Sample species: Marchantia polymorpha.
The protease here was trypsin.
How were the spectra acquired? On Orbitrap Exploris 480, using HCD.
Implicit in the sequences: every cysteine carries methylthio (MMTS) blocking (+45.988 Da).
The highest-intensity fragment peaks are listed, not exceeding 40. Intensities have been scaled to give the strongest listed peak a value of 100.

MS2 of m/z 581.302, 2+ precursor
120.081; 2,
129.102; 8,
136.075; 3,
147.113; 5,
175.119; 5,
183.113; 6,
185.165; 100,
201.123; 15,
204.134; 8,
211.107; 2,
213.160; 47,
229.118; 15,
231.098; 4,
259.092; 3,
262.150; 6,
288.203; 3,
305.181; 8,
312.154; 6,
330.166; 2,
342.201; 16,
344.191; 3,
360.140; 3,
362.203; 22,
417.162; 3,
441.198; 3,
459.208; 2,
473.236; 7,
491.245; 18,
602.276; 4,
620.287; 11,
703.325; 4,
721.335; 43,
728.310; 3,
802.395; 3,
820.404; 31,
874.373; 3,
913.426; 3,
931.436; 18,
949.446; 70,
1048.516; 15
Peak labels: y1 at 147.113; y2 at 204.134; y3 at 305.181; y4 at 362.203; y5 at 491.245; y6 at 620.287; y7 at 721.335; y8 at 820.404; y9 at 949.446; y10 at 1048.516; b2 at 213.160; b3 at 342.201; y1-H2O at 129.102; y4-H2O at 344.191; y5-H2O at 473.236; y6-H2O at 602.276; y7-H2O at 703.325; y8-H2O at 802.395; y9-H2O at 931.436; a2 at 185.165; int. VT-H2O at 183.113; int. VT at 201.123; int. VE-H2O at 211.107; int. VE at 229.118; int. TE at 231.098; int. EE at 259.092; int. EVT-H2O at 312.154; int. EVT at 330.166; int. TEE at 360.140; int. TEEG at 417.162; int. EVTE at 459.208
Putative IDs:
#1 IVEVTEEGTGK (confidence 0.99)
Molecular formula: C49H84N12O20; Share of listed intensity explained: 94%; Backbone bonds with an ion: 10 of 10; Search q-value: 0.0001; Precursor neutral mass: 1160.589 Da